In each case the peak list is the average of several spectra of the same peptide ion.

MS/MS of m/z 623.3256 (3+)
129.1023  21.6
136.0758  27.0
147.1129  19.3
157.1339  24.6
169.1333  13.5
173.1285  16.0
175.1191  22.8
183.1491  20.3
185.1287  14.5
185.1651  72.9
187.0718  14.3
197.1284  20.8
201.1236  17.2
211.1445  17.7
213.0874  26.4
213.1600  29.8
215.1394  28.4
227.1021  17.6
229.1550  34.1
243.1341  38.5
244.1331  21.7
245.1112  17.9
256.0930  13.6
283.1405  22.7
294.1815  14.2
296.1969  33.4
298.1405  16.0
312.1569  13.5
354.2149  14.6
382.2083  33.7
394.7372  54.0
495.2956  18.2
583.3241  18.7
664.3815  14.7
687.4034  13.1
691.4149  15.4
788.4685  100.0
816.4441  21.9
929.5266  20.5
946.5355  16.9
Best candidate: VIGMTSFGESAPANVLFK (90%)
Modifications: none
Monoisotopic mass: 1866.9550 Da
Matched intensity: 42%
Cleavages seen: 6 of 17
Order taken from the database: V1-I2, G3-E9, S10-A11, A13-L16
Assigned peaks:
147.11 y1
294.18 y2
691.41 y6
788.47 y7
394.74 y7(2+)
946.54 y9
213.16 b2
129.10 y1-H2O
185.17 a2
283.14 internal PAN
382.21 internal PANV
495.30 internal PANVL

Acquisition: In terms of species, the sample is from Escherichia coli. Fragmentation type: HCD.